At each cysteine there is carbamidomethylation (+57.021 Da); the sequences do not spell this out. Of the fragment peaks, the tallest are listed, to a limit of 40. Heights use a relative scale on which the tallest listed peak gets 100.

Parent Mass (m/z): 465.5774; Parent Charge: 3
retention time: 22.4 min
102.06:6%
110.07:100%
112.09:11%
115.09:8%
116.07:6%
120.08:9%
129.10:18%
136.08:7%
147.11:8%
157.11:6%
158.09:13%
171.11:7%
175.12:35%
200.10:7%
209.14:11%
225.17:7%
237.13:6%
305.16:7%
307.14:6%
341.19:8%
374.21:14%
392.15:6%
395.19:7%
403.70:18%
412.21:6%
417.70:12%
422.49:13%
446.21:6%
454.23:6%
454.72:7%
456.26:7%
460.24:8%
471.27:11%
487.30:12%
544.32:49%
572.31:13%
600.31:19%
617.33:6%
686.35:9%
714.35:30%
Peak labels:
y1+ +R 175.12
y3+ +AQ 374.21
y4+ +I 487.30
y5+ +G 544.32
y6++ +H 341.19
b4+ 471.27
b5+ +E 600.31
b6+ +N 714.35
b8++ +HG 454.72
y1-H2O+ 157.11
y1-NH3+ 158.09
b7-NH3++ 417.70
b8-NH3++ 446.21
a5+ 572.31
a6+ 686.35
int(GI) 171.11
int(AQ) 200.10
imm(E) 102.06
imm(H) 110.07
imm(R-NH3) 112.09
First choice: RLSNENHGIAQR
Certainty: 0.99
Molecular formula: C56H95N23O19
Mass error: -5.1 ppm
Intensity explained: 69%
Backbone bonds with an ion: 7 of 11
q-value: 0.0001
Taxon: Homo sapiens
Observed mass: 1393.710 Da

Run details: Species in the dataset: Mycobacterium tuberculosis and Homo sapiens. The protease here was trypsin. Run on Q Exactive, fragmented with HCD.